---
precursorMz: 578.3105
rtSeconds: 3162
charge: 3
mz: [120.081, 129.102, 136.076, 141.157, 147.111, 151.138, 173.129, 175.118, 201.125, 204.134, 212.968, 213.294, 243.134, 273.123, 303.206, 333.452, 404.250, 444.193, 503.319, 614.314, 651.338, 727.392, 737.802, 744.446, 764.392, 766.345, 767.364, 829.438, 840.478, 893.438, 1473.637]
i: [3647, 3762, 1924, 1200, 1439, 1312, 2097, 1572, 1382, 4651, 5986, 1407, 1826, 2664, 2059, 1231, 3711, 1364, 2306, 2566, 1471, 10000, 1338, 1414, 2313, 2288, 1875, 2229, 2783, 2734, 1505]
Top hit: KDQIELIENM(+15.99)VTVGK (99%)
Mods: oxidation on M10
Molecular formula: C74H129N19O26S
Calculated monoisotopic mass: 1731.9077 Da
Mass error: +1.1 ppm
Intensity explained: 54%
Bonds covered: 9 of 14
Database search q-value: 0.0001
Taxon: Bos taurus
Stretches of unproven order: K1-E5, N9-M10
Peaks accounted for:
mz,ion
129.102,y1-H2O
147.111,y1
204.134,y2
243.134,internal IE
303.206,y3
404.250,y4
503.319,y5
614.314,b5
727.392,b6
764.392,y7
829.438,y8-CH4SO
840.478,b7
893.438,y8

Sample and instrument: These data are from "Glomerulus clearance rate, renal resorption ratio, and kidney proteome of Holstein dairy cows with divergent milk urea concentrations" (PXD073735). Species: Bos taurus. The sample: strain: German Holstein; material: kidney cortex and medulla; medium: total mixed ration, 15% crude protein. The proteins underwent trypsin digestion. Mass spectrometer: Q Exactive HF.